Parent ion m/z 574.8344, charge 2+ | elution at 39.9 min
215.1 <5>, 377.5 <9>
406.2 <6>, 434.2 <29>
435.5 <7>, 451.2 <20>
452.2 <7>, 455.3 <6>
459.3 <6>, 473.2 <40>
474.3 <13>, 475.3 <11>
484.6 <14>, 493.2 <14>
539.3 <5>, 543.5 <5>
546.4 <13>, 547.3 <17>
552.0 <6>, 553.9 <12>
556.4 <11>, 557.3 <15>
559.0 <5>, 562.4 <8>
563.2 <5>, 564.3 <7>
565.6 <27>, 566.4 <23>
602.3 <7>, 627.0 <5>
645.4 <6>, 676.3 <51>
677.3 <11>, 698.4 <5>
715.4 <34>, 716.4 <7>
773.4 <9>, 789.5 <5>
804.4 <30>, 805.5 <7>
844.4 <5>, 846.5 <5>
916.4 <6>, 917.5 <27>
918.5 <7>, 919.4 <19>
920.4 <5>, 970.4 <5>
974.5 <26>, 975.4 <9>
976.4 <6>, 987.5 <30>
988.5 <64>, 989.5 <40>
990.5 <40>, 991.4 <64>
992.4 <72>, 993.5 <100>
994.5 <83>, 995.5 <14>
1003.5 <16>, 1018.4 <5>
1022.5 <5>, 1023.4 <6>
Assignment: (tmtpro)-ELEQLGR
Confidence: 80%
Competing matches: (tmtpro)-ELELGAGR, probability 10%
Assignments, assuming the first:
215.1: y2-NH3
406.2: a1
434.2: b1
455.3: y4-H2O
473.2: y4
474.3: y4 M+1
547.3: b2
565.6: precursor-H2O^2
602.3: y5
676.3: b3
677.3: b3 M+1
698.4: y6-NH3
715.4: y6
716.4: y6 M+1
804.4: b4
805.5: b4 M+1
917.5: b5
918.5: b5 M+1
974.5: b6
975.4: b6 M+1

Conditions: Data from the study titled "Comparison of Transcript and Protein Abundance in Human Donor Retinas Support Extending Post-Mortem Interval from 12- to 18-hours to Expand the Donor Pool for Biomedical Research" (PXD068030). Species of origin: Homo sapiens. Sample details: material: retina (macular punch inferior to fovea); mixed in multiplex: post-mortem interval 12 h and 18 h, 7 donors; fraction: high pH fraction 20% acetonitrile. Protease used: trypsin. Acquired on Orbitrap Eclipse with CID. Fragment tolerance: 0.5 m/z.